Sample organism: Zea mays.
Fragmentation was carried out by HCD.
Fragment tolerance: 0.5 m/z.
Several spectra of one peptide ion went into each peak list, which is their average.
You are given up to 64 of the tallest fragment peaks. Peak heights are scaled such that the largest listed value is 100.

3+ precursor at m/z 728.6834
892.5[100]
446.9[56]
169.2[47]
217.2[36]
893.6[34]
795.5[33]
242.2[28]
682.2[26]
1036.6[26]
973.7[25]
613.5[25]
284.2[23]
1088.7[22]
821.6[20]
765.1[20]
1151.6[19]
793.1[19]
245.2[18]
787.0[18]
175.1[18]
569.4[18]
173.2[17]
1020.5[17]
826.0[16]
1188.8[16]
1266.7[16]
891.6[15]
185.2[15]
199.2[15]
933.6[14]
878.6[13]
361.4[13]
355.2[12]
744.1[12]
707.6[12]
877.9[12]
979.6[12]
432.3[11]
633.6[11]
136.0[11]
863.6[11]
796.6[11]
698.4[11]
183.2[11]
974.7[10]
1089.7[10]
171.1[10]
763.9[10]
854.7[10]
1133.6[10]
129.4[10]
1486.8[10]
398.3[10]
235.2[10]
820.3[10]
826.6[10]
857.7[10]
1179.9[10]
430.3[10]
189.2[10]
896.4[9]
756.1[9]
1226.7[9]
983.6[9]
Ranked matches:
* STLQLLDFDDGSPPEHAWR - confident, 99%
Chemical formula: C97H142N26O32 | Theoretical neutral mass: 2183.0283 Da | Intensity explained: 48% | Bonds covered: 16 of 18 | Order not shown by the fragments: S1-T2, L3-Q4
Assigned peaks: 171.1: b2-H2O; 175.1: y1; 189.2: b2; 284.2: b3-H2O; 361.4: y2; 398.3: y6 2+; 430.3: b4; 432.3: y3; 446.9: y7 2+; 569.4: y4; 698.4: y5; 707.6: y12 2+; 744.1: b14 2+; 756.1: y13-H2O 2+; 765.1: y13 2+; 795.5: y6; 796.6: y6 M+1; 821.6: y14 2+; 877.9: y15 2+; 892.5: y7; 893.6: y7 M+1; 979.6: y8; 1036.6: y9; 1133.6: y10-H2O; 1151.6: y10; 1266.7: y11; 1486.8: b14